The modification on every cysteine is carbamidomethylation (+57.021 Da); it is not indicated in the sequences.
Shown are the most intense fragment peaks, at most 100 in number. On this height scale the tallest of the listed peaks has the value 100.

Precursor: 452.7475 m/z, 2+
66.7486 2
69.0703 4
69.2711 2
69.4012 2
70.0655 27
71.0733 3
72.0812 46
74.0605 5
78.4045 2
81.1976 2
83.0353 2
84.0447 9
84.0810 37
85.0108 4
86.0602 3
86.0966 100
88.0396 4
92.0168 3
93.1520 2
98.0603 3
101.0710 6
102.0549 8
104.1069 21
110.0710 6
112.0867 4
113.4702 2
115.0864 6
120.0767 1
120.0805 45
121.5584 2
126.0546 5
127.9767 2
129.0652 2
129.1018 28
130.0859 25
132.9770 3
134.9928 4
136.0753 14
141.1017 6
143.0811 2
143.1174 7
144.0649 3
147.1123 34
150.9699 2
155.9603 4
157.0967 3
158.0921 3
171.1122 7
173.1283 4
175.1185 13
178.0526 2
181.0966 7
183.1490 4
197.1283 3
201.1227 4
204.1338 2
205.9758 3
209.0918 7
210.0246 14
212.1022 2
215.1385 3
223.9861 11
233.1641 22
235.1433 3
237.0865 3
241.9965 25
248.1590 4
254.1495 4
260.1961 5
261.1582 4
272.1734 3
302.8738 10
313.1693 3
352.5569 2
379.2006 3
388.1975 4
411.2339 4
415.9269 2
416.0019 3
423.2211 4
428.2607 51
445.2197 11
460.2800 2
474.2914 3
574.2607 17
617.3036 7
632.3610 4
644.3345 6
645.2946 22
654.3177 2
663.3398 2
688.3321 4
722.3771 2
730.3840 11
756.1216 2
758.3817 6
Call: [Delta:H(2)C(2)]-RFDEAIK
Confidence in the match: 0.75
Fragment assignments: 84.0447 [imm. E-H2O] | 84.0810 [imm. K-NH3] | 86.0966 [imm. L/I] | 88.0396 [imm. D] | 102.0549 [imm. E] | 112.0867 [imm. R-NH3] | 120.0805 [imm. F] | 129.1018 [y1-H2O] | 130.0859 [y1-NH3] | 147.1123 [y1] | 260.1961 [y2] | 313.1693 [b2-NH3] | 445.2197 [b3] | 460.2800 [y4] | 574.2607 [b4] | 617.3036 [a5] | 645.2946 [b5] | 722.3771 [y6] | 730.3840 [a6] | 758.3817 [b6]

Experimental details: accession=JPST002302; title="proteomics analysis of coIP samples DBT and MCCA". The sample was prepared from Mus musculus. Sample conditions: treatment: anti-MCCA antibody pull-down. Digestion of the proteins employed trypsin. Fragmentation by HCD; spectra measured on Q Exactive.